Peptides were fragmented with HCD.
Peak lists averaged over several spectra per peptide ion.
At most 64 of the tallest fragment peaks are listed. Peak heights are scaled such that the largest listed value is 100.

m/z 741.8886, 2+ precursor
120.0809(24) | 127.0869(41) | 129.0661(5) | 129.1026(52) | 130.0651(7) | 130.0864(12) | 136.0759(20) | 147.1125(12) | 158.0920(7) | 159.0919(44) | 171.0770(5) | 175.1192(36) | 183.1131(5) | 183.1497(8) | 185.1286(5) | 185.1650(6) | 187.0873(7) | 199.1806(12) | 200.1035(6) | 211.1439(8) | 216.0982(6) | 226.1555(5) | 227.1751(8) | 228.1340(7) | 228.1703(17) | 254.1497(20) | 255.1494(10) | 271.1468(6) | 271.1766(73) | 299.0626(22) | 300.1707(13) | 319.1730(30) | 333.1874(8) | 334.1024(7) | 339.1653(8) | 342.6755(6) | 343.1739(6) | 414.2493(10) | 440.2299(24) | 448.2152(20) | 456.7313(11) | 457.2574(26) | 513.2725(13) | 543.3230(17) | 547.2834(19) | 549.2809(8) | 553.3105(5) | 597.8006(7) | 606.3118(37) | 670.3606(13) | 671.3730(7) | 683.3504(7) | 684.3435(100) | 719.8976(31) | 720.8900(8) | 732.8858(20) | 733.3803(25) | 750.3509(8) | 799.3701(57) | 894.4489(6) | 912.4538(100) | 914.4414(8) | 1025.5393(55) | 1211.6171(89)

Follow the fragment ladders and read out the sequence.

The precursor's neutral mass is 1481.763 Da, given m/z 741.8886 and charge 2+.

The y series goes from the C-terminus, and its starting value is water plus a proton (19.018):
y1 175.1192: +156.1014 = R
y3 319.1730: +144.0538 = a mass that would fit G + S
y4 448.2152: +129.0422 = E
y5 547.2834: +99.0682 = V
y6 684.3435: +137.0601 = H
y7 799.3701: +115.0266 = D
y8 912.4538: +113.0837 = L/I
y9 1025.5393: +113.0855 = L/I
y10 1211.6171: +186.0778 = W
Step from the last y ion to MH+: 271.15 = a gap of unknown composition

What the steps support is [gap 271.15]WLLDHVE[gap 144.0538]R; they leave the rest open. L = Leu or Ile.

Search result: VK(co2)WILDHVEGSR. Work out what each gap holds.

Gap 271.15 -> VK(co2) (271.153)
Gap 144.0538 -> GS (144.053)
Calculated mass 1481.763 Da; observed 1481.763 Da.

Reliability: secure, 99%
What each peak is:
158.09: y1-17
159.09: imm. W
175.12: y1
199.18: int IL-28
227.18: int IL
254.15: b2-18
300.17: int WI
319.17: y3
342.68: y6^2+
440.23: b3-18
448.22: y4
456.73: y8^2+
513.27: y9^2+
547.28: y5
553.31: b4-18
597.80: y10-17^2+
606.31: y10^2+
683.35: y11-18^2+
684.34: y6
732.89: parent-18^2+
733.38: parent-17^2+
799.37: y7
894.45: y8-18
912.45: y8
1025.54: y9
1211.62: y10